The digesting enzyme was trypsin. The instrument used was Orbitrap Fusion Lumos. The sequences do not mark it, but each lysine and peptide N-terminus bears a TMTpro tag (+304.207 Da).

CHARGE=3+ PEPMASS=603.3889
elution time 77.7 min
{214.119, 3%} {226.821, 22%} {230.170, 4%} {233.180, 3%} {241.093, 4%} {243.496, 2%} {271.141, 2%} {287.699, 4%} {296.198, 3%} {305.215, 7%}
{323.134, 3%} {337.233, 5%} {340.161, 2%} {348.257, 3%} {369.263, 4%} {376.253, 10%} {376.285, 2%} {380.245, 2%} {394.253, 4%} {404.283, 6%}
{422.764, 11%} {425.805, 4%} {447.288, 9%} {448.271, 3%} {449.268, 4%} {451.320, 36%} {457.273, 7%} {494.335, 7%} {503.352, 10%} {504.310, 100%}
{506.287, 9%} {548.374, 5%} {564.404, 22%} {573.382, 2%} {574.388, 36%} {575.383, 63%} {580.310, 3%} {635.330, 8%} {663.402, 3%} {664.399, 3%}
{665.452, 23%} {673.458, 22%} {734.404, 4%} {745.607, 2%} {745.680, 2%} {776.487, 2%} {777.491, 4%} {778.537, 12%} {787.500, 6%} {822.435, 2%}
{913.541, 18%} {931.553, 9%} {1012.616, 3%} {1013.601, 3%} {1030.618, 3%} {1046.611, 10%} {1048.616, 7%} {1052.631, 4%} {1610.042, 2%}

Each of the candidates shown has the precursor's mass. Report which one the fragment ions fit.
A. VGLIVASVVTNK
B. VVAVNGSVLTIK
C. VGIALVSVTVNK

Candidate B.

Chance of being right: 0.99
Peak labels:
ion	m/z
y(1)	451.320
y(2)	564.404
y(3)	665.452
y(4)	778.537
b(1)	404.283
b(2)	503.352
b(3)	574.388
b(4)	673.458
b(5)	787.500
b(7)	931.553
b(8)	1030.618
b(7)-H2O	913.541
b(8)-H2O	1012.616
b(8)-NH3	1013.601
a(1)	376.285
internal-VNG	271.141
tag ion	305.215